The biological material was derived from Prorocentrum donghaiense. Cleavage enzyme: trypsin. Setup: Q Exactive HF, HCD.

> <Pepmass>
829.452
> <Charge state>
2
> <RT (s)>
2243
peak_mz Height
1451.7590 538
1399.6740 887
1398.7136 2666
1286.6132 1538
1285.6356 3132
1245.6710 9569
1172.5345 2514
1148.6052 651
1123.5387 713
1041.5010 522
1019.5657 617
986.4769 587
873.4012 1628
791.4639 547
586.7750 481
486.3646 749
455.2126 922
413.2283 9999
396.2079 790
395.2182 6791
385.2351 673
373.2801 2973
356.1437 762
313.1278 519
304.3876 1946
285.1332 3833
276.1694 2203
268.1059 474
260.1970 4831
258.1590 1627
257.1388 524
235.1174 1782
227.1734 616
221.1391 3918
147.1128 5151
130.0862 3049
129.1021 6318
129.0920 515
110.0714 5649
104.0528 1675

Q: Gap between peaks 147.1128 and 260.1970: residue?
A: Delta = 113.0842; match: leucine or isoleucine (L/I) (residue mass 113.0841).

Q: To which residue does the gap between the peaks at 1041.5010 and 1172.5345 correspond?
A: The spacing of 131.0335 matches methionine (M), whose residue mass is 131.0405.

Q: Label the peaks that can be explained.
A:
| m/z | ion |
|---|---|
| 147.1128 | y1 |
| 260.1970 | y2 |
| 373.2801 | y3 |
| 486.3646 | y4 |
| 791.4639 | y7 |
| 1019.5657 | y9 |
| 1148.6052 | y10 |
| 1245.6710 | y11 |
| 276.1694 | b2 |
| 413.2283 | b3 |
| 1041.5010 | b9 |
| 1172.5345 | b10 |
| 586.7750 | b10 2+ |
| 1285.6356 | b11 |
| 1398.7136 | b12 |
| 129.1021 | y1-H2O |
| 130.0862 | y1-NH3 |
| 258.1590 | b2-H2O |
| 395.2182 | b3-H2O |
| 396.2079 | b3-NH3 |
| 385.2351 | a3 |
| 227.1734 | internal IL |
| 235.1174 | internal HP |
| 257.1388 | internal FH-CO |
| 285.1332 | internal FH |
| 356.1437 | internal PEE |
| 455.2126 | internal PEEV |
| 104.0528 | imm. M |
| 110.0714 | imm. H |

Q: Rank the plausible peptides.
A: KFHPEEVSSMILLK
P(correct): 99%

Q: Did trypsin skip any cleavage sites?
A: missed=1; after K1.

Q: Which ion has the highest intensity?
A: Assignment for m/z 413.2283: b3, i.e. the first 3 residues (KFH), charge 1+.